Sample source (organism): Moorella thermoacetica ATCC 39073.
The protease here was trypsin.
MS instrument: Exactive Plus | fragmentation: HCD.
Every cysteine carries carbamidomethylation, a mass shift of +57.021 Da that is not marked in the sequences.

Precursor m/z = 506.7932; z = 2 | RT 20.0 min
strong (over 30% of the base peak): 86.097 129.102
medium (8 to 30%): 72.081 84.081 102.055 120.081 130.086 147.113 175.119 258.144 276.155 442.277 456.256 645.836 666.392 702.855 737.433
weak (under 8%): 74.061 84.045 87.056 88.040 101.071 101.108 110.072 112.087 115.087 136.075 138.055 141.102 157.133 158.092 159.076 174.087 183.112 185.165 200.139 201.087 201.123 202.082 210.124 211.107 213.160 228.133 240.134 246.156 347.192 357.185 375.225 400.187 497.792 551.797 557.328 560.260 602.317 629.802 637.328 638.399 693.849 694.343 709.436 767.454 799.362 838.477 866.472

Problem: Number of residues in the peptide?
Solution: A total of 9 residues.

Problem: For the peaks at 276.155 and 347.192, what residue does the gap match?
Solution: The spacing comes out at 71.037. That corresponds to alanine (A), residue mass 71.037.

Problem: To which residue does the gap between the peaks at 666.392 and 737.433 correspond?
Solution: Gap: 71.041 | Match: alanine (A) | Residue mass: 71.037

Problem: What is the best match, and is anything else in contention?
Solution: RAEVPLAEK
How sure: very strong

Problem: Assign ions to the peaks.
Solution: 72.081 = imm. V, 84.045 = imm. E-H2O, 84.081 = imm. K-NH3, 86.097 = imm. L/I, 101.108 = imm. K, 102.055 = imm. E, 112.087 = imm. R-NH3, 129.102 = y1-H2O, 130.086 = y1-NH3, 147.113 = y1, 201.087 = int. AE, 258.144 = y2-H2O, 276.155 = y2, 347.192 = y3, 357.185 = b3, 456.256 = b4, 557.328 = y5, 638.399 = a6, 666.392 = b6, 709.436 = a7, 737.433 = b7, 838.477 = a8, 866.472 = b8

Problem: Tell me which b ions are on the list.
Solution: b3, b4, b6, b7 and b8.